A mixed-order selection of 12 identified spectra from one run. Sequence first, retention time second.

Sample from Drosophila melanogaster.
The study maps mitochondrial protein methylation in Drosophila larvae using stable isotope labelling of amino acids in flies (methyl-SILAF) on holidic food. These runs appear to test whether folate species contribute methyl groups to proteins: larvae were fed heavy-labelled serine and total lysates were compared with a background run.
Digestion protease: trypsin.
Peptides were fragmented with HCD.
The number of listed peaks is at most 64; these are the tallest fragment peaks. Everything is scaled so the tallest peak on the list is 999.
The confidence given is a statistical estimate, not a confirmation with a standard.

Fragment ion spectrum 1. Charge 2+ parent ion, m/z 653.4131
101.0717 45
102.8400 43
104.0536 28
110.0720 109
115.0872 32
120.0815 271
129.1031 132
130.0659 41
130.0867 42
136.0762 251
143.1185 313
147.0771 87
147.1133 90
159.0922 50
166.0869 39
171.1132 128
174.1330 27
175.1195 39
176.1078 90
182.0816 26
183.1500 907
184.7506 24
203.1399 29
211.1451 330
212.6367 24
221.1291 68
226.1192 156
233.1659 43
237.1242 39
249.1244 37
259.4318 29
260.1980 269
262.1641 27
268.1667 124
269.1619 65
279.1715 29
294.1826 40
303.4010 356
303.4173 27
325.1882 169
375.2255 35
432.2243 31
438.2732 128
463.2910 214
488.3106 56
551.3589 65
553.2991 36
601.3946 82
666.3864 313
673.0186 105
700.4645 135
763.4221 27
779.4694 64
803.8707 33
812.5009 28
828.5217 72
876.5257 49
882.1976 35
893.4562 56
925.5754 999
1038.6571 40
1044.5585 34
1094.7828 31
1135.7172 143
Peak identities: 147.1133 -> y1 +K, 260.1980 -> y2 +I, 375.2255 -> y3 +D, 488.3106 -> y4 +I, 601.3946 -> y5 +L, 700.4645 -> y6 +V, 828.5217 -> y7 +Q, 925.5754 -> y8 +P, 463.2910 -> y8²⁺, 1038.6571 -> y9 +I, 1135.7172 -> y10 +P, 171.1132 -> b2 +AV, 268.1667 -> b3 +P, 129.1031 -> y1-H2O, 130.0867 -> y1-NH3, 143.1185 -> a2, 325.1882 -> PQV internal, 438.2732 -> IPQV internal, 551.3589 -> PQVLI internal, 666.3864 -> PQVLID internal, 101.0717 -> immonium Q
Top hit: AVPIPQVLIDIK (secure, 99%)
Recorded at 131.1 min

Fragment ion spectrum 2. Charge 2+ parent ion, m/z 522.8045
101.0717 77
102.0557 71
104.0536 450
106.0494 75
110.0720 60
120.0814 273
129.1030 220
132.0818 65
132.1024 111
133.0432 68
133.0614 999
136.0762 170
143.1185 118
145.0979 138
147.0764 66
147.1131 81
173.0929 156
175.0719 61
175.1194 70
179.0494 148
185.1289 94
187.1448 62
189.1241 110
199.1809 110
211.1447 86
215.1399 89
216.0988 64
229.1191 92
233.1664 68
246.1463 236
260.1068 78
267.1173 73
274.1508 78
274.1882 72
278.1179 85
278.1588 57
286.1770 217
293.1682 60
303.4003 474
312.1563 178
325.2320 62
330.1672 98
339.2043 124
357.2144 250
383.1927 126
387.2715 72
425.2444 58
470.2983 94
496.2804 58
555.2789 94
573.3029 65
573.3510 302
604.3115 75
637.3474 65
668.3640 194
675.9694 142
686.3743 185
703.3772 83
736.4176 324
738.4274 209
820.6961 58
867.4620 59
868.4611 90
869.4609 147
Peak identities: 133.0614 -> y1 +N, 246.1463 -> y2 +I, 173.0929 -> b2 +TA, 286.1770 -> b3 +L, 357.2144 -> b4 +A, 470.2983 -> b5 +I, 686.3743 -> b7 +DT, 229.1191 -> y2-NH3, 339.2043 -> b4-H2O, 668.3640 -> b7-H2O, 145.0979 -> a2, 312.1563 -> IDT-H2O internal, 330.1672 -> IDT internal
Top hit: TALAIDTIIN (secure, 99%)
Recorded at 119.6 min

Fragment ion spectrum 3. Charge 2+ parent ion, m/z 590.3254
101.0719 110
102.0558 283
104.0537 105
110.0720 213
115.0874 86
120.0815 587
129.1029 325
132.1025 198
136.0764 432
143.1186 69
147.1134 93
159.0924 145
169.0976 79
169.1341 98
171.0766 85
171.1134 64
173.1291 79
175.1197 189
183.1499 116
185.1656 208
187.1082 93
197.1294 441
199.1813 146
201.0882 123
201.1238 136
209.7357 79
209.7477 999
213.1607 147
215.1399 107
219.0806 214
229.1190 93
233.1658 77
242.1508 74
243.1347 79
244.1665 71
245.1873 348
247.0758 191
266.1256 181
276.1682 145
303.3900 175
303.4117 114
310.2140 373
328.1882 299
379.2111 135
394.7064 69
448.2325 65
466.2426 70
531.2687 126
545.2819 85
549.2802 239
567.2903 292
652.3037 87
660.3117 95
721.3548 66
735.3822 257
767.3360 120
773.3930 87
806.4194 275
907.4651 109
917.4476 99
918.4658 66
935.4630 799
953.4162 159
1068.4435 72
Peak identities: 132.1025 -> y1 +L, 245.1873 -> y2 +L, 266.1256 -> b3 +GAH, 379.2111 -> b4 +L, 466.2426 -> b5 +S, 567.2903 -> b6 +T, 735.3822 -> b8 +PA, 806.4194 -> b9 +A, 935.4630 -> b10 +E, 448.2325 -> b5-H2O, 549.2802 -> b6-H2O, 394.7064 -> b9-H2O²⁺, 917.4476 -> b10-H2O, 101.0719 -> a2, 907.4651 -> a10, 102.0558 -> immonium E, 110.0720 -> immonium H
Top hit: GAHLSTPAAELL (secure, 99%)
Recorded at 103.6 min

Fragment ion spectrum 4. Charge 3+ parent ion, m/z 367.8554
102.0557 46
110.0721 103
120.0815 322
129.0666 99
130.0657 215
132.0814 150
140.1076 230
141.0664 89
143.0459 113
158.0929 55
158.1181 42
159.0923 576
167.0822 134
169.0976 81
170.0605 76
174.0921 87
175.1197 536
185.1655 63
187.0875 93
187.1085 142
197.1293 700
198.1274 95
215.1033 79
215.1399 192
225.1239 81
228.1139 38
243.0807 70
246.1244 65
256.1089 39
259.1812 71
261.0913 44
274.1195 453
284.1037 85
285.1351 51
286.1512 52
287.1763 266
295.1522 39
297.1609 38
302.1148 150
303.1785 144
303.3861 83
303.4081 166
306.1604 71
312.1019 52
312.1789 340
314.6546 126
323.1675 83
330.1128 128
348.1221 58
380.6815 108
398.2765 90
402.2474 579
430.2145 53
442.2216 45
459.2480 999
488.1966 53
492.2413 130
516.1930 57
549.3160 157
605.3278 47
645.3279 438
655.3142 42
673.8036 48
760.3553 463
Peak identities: 175.1197 -> y1 +R, 312.1789 -> y2 +H, 459.2480 -> y3 +F, 645.3279 -> y4 +W, 323.1675 -> y4²⁺, 760.3553 -> y5 +D, 380.6815 -> y5²⁺, 430.2145 -> y6²⁺ +V, 158.0929 -> y1-NH3, 295.1522 -> y2-NH3, 442.2216 -> y3-NH3, 314.6546 -> y4-NH3²⁺, 225.1239 -> b2-H2O, 102.0557 -> a1, 215.1399 -> a2, 187.1085 -> VD-CO internal, 215.1033 -> VD internal, 274.1195 -> DW-CO internal, 285.1351 -> FH internal, 302.1148 -> DW internal, 110.0721 -> immonium H, 120.0815 -> immonium F, 159.0923 -> immonium W
Top hit: ELVDWFHR (secure, 99%)
Recorded at 106.8 min

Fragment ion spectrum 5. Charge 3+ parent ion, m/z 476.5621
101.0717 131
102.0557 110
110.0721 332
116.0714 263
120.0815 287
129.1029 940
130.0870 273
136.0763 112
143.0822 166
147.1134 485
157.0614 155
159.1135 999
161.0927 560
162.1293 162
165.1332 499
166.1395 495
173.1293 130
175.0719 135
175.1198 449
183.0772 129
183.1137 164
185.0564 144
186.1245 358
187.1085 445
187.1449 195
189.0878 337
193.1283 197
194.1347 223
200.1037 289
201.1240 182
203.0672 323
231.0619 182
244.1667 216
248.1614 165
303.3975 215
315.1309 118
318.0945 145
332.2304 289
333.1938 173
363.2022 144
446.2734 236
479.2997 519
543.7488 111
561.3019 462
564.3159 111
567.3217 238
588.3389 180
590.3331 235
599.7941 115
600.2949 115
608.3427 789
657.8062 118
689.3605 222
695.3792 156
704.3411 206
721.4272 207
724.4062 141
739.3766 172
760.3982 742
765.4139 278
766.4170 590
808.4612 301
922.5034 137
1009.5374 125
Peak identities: 147.1134 -> y1 +K, 332.2304 -> y3 +GK, 479.2997 -> y4 +F, 608.3427 -> y5 +E, 721.4272 -> y6 +I, 808.4612 -> y7 +S, 922.5034 -> y8 +N, 1009.5374 -> y9 +S, 189.0878 -> b2 +TS, 129.1029 -> y1-H2O, 130.0870 -> y1-NH3, 590.3331 -> y5-H2O, 161.0927 -> a2, 318.0945 -> SDD internal, 333.1938 -> FGK internal, 102.0557 -> immonium E, 120.0815 -> immonium F
Top hit: TSDDSNSIEFGKK (secure, 99%)
Recorded at 57.1 min

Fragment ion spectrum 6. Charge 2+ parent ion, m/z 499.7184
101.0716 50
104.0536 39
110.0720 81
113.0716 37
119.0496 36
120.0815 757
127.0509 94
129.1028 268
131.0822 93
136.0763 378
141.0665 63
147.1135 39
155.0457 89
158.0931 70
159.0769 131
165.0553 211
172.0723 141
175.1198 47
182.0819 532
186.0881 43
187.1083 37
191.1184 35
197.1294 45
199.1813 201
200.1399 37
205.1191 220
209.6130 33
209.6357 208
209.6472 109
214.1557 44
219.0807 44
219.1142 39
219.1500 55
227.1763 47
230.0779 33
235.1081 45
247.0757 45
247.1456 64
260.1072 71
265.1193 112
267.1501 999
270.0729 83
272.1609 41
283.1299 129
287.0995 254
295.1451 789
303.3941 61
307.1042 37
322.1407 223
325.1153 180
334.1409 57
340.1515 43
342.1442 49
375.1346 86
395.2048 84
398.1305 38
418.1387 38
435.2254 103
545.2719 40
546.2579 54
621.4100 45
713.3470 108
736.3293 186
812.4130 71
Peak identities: 182.0819 -> y1 +Y, 283.1299 -> y2 +T, 340.1515 -> y3 +G, 172.0723 -> b2 +GN, 287.0995 -> b3 +D, 418.1387 -> b4 +M, 265.1193 -> y2-H2O, 322.1407 -> y3-H2O, 435.2254 -> y4-H2O, 155.0457 -> b2-NH3, 270.0729 -> b3-NH3, 272.1609 -> IGT internal, 375.1346 -> DMQ internal, 101.0716 -> immonium Q, 104.0536 -> immonium M, 136.0763 -> immonium Y
Top hit: GNDMQIGTY (secure, 99%)
Recorded at 84.2 min

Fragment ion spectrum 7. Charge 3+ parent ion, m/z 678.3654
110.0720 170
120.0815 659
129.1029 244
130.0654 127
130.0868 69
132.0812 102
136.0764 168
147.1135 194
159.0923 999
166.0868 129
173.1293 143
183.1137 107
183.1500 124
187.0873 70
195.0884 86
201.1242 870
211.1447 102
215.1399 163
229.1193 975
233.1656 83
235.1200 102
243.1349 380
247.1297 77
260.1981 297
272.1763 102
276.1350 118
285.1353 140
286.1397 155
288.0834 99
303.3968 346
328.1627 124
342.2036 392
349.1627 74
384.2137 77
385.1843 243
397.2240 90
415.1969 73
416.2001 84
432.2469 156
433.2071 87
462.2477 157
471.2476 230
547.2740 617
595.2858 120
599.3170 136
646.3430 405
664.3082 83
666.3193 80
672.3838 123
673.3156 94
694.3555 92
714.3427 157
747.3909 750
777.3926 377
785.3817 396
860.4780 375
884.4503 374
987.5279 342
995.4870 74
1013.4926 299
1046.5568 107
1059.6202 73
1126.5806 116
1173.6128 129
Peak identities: 147.1135 -> y1 +K, 260.1981 -> y2 +L, 432.2469 -> y4 +GD, 547.2740 -> y5 +N(+0.98), 646.3430 -> y6 +V, 747.3909 -> y7 +T, 860.4780 -> y8 +L, 1046.5568 -> y9 +W, 201.1242 -> b2 +VT, 664.3082 -> b6, 777.3926 -> b7 +L, 987.5279 -> b9 +PL, 1173.6128 -> b10 +W, 129.1029 -> y1-H2O, 130.0868 -> y1-NH3, 183.1137 -> b2-H2O, 173.1293 -> a2, 183.1500 -> LP-CO internal, 211.1447 -> LP internal, 215.1399 -> LT internal, 229.1193 -> DL internal, 235.1200 -> PH internal, 286.1397 -> GDL internal, 288.0834 -> N(+0.98)GD internal, 349.1627 -> PHN internal, 397.2240 -> PLW internal, 462.2477 -> PHNL internal, 672.3838 -> PHNLPL internal, 110.0720 -> immonium H, 159.0923 -> immonium W
Top hit: VTDPHNLPLWLTVN(+0.98)GDLK (secure, 99%)
Recorded at 127.9 min

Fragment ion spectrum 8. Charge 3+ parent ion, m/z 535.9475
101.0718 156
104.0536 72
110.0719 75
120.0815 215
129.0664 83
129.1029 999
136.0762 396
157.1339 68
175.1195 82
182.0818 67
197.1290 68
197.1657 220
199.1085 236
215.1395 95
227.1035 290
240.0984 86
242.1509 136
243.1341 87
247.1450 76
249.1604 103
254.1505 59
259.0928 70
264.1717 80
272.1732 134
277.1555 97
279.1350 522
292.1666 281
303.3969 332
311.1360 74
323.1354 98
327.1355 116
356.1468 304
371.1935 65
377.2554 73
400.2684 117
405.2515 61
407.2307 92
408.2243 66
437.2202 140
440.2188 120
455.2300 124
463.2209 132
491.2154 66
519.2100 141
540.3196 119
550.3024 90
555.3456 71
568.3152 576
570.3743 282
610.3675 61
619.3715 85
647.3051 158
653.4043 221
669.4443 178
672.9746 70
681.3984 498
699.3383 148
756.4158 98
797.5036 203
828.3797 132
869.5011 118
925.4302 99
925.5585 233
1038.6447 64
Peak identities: 182.0818 -> y1 +Y, 279.1350 -> y2 +P, 407.2307 -> y3 +K, 699.3383 -> y5 +EY, 828.3797 -> y6 +E, 925.4302 -> y7 +P, 463.2209 -> y7²⁺, 292.1666 -> b2 +KY, 455.2300 -> b3 +Y, 568.3152 -> b4 +L, 681.3984 -> b5 +L, 437.2202 -> b3-H2O, 550.3024 -> b4-H2O, 264.1717 -> a2, 540.3196 -> a4, 653.4043 -> a5, 356.1468 -> PEE internal, 440.2188 -> YYL internal, 519.2100 -> PEEY internal, 647.3051 -> PEEYK internal, 136.0762 -> immonium Y
Top hit: KYYLLPEEYKPY (secure, 99%)
Recorded at 104.5 min

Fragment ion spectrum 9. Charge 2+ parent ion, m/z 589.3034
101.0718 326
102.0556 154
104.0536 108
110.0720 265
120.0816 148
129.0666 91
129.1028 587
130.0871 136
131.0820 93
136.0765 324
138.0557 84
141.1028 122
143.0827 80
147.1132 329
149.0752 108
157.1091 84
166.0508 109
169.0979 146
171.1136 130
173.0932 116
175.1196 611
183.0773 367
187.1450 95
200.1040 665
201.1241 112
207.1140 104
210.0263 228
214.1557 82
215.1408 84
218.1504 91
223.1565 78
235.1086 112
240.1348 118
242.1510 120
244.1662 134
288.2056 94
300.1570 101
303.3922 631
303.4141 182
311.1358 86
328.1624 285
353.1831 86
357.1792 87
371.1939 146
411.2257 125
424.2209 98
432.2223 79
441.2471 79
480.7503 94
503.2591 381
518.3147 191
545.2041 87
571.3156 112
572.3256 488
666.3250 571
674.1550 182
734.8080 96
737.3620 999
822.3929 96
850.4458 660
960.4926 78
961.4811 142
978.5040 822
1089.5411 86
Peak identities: 175.1196 -> y1 +R, 432.2223 -> y3 +QE, 503.2591 -> y4 +A, 666.3250 -> y5 +Y, 737.3620 -> y6 +A, 850.4458 -> y7 +L, 978.5040 -> y8 +Q, 200.1040 -> b2 +AQ, 328.1624 -> b3 +Q, 441.2471 -> b4 +L, 157.1091 -> y1-H2O, 960.4926 -> y8-H2O, 961.4811 -> y8-NH3, 480.7503 -> y8-H2O²⁺, 1089.5411 -> y9-NH3, 183.0773 -> b2-NH3, 311.1358 -> b3-NH3, 424.2209 -> b4-NH3, 207.1140 -> AY-CO internal, 214.1557 -> QL-CO internal, 235.1086 -> AY internal, 242.1510 -> QL internal, 101.0718 -> immonium Q, 102.0556 -> immonium E, 136.0765 -> immonium Y
Top hit: AQQLAYAQER (secure, 99%)
Recorded at 57.9 min

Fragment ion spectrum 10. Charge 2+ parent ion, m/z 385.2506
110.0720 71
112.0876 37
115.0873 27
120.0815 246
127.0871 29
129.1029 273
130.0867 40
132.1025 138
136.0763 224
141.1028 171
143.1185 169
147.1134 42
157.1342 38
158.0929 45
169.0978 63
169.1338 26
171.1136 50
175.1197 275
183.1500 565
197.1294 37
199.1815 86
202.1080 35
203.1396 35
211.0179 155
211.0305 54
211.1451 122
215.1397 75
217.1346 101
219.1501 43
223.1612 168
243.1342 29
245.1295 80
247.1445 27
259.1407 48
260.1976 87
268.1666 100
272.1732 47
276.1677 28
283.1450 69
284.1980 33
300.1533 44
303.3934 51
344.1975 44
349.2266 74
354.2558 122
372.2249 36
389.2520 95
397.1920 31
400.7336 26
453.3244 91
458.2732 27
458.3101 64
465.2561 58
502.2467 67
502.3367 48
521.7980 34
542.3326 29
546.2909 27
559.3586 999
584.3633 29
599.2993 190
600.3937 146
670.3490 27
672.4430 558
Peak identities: 175.1197 -> y1 +R, 276.1677 -> y2 +T, 389.2520 -> y3 +L, 502.3367 -> y4 +I, 559.3586 -> y5 +G, 672.4430 -> y6 +L, 211.1451 -> b2 +PL, 268.1666 -> b3 +G, 158.0929 -> y1-NH3, 259.1407 -> y2-NH3, 372.2249 -> y3-NH3, 542.3326 -> y5-NH3, 183.1500 -> a2, 143.1185 -> LG-CO internal, 171.1136 -> LG internal, 197.1294 -> LT-H2O internal, 215.1397 -> LT internal, 284.1980 -> LGI internal, 112.0876 -> immonium R-NH3
Top hit: PLGILTR (secure, 99%)
Recorded at 83.6 min

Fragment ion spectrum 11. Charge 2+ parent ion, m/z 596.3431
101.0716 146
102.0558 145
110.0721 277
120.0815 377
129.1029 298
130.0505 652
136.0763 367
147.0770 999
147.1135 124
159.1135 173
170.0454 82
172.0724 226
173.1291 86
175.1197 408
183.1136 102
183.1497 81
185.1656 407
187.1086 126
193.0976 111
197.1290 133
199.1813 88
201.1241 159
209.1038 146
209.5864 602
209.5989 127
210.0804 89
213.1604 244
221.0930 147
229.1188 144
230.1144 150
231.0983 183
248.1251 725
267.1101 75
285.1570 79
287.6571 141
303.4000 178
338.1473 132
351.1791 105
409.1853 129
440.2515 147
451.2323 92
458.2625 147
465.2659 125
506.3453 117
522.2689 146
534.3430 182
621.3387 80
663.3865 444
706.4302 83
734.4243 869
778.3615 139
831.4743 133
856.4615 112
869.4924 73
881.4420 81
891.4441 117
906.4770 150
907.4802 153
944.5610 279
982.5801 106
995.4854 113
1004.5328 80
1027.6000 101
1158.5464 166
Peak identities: 147.0770 -> y1 +Q, 248.1251 -> y2 +T, 458.2625 -> y4 +PL, 213.1604 -> b2 +VI, 534.3430 -> b5 +IAH, 663.3865 -> b6 +E, 734.4243 -> b7 +A, 831.4743 -> b8 +P, 944.5610 -> b9 +L, 130.0505 -> y1-NH3, 230.1144 -> y2-H2O, 231.0983 -> y2-NH3, 440.2515 -> y4-H2O, 1027.6000 -> b10-H2O, 185.1656 -> a2, 506.3453 -> a5, 706.4302 -> a7, 209.1038 -> AH internal, 267.1101 -> HE internal, 338.1473 -> AHE internal, 409.1853 -> AHEA internal, 451.2323 -> IAHE internal, 101.0716 -> immonium Q, 102.0558 -> immonium E, 110.0721 -> immonium H
Top hit: VIIAHEAPLTQ (secure, 99%)
Recorded at 76.1 min

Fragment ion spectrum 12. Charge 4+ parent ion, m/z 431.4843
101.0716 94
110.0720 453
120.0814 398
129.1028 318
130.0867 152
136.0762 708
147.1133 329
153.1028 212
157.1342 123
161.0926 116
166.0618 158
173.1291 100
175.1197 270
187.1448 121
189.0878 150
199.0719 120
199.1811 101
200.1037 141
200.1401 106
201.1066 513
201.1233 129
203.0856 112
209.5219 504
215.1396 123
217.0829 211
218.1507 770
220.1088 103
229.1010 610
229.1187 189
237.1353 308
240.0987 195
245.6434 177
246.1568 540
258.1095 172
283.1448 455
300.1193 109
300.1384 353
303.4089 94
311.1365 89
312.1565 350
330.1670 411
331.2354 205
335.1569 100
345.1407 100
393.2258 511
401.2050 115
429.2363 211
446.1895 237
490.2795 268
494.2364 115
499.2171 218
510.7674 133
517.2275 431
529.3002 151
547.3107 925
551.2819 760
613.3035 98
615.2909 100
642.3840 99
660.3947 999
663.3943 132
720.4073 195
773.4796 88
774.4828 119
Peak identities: 175.1197 -> y1 +R, 246.1568 -> y2 +A, 393.2258 -> y3 +F, 490.2795 -> y4 +P, 245.6434 -> y4²⁺, 237.1353 -> b2 +VH, 494.2364 -> b4 +QE, 720.4073 -> b6 +IL, 429.2363 -> b7²⁺ +H, 510.7674 -> b8²⁺ +Y, 101.0716 -> immonium Q, 110.0720 -> immonium H, 120.0814 -> immonium F, 136.0762 -> immonium Y
Top hit: VHQEILHYVNPFAR (secure, 99%)
Recorded at 103.5 min